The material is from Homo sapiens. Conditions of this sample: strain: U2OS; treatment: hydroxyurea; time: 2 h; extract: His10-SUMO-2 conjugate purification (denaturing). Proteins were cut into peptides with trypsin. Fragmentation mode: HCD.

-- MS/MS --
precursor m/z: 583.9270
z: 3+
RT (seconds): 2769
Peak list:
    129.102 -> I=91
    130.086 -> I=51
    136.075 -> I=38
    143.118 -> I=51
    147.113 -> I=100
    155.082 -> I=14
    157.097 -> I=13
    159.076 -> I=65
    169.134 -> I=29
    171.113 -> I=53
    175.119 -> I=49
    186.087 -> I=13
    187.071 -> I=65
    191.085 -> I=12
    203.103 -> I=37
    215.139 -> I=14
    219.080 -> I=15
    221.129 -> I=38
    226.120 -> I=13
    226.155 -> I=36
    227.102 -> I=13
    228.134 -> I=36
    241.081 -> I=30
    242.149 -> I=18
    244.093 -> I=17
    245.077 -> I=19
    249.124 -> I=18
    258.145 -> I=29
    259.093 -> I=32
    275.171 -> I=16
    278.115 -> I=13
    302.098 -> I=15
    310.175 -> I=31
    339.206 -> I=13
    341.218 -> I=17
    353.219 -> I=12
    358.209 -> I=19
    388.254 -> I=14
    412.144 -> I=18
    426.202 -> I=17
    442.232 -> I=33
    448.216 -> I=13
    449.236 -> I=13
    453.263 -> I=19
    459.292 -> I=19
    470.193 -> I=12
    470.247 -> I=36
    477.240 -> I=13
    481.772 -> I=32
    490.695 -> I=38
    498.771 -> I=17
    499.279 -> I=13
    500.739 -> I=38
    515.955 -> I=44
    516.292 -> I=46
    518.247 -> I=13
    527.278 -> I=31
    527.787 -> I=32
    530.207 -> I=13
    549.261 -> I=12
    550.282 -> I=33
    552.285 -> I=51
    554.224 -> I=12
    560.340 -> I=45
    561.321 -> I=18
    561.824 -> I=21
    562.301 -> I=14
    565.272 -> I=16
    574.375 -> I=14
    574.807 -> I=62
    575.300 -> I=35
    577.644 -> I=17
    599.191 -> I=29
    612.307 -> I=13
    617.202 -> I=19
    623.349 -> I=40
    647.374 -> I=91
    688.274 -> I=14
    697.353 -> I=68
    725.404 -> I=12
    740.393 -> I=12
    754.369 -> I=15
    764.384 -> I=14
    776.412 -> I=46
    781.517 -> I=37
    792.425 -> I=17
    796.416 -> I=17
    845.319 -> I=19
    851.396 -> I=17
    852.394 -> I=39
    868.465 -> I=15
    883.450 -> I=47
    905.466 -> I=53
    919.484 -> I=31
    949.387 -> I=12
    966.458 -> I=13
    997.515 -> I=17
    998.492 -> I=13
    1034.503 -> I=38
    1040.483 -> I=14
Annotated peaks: 147.113 [y1 +K]; 275.171 [y2 +Q]; 388.254 [y3 +L]; 459.292 [y4 +A]; 560.340 [y5 +T]; 647.374 [y6 +S]; 776.412 [y7 +E]; 905.466 [y8 +E]; 1034.503 [y9 +E]; 187.071 [b2 +GE]; 244.093 [b3 +G]; 617.202 [b6 +EDE]; 845.319 [b8 +VE]; 129.102 [y1-H2O]; 130.086 [y1-NH3]; 258.145 [y2-NH3]; 599.191 [b6-H2O]; 159.076 [a2]; 302.098 [internal GED]
Peptide candidates:
* GEGEDEVEEESTALQK (0.99)
Modifications: none
Chemical formula: C70H112N18O34
Monoisotopic mass: 1748.7588 Da
Precursor mass error: +0.2 ppm
Cleavages seen: 12 of 15
Precursor neutral mass: 1748.759 Da